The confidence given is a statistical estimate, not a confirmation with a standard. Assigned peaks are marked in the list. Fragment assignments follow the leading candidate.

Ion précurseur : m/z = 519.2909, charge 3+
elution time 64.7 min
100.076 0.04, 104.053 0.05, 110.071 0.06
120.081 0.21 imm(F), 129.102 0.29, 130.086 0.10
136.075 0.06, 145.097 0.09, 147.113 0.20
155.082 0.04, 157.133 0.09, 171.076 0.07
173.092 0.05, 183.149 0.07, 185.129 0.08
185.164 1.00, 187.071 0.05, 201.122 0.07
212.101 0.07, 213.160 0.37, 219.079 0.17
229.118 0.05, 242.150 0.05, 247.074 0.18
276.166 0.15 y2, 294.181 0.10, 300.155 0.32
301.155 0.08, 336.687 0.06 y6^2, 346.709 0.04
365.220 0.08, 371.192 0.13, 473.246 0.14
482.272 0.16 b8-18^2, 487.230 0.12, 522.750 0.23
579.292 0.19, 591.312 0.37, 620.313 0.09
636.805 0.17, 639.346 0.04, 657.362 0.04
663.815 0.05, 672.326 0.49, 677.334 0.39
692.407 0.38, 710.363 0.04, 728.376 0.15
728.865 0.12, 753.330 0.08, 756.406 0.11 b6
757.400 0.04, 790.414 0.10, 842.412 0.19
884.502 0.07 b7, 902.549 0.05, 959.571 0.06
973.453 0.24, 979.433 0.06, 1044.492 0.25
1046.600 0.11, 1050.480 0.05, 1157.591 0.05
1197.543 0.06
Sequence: [-17.0265]-QRVEIFKPAIDTR - uncertain; ATLTVNGQPLQTNAK - outside chance
The fragments do not clearly separate these candidates.
Observed mass: 1554.851 Da
Probable co-eluting peptide: VLADLAMNHPEAFK (3+, m/z 519.27): y1 at 147.113, b2 at 213.160, y2 at 294.181, y3 at 365.220, y5 at 591.312, y6 at 728.376, y7 at 842.412, y8 at 973.453, y9 at 1044.492

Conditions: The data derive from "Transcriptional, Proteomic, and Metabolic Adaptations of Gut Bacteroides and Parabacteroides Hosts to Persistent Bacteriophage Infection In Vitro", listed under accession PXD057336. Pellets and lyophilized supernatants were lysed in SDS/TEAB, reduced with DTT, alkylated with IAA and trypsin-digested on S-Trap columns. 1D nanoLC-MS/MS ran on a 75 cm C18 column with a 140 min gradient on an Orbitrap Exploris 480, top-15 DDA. Protease: trypsin. Fragmentation: HCD; instrument: Orbitrap Exploris 480.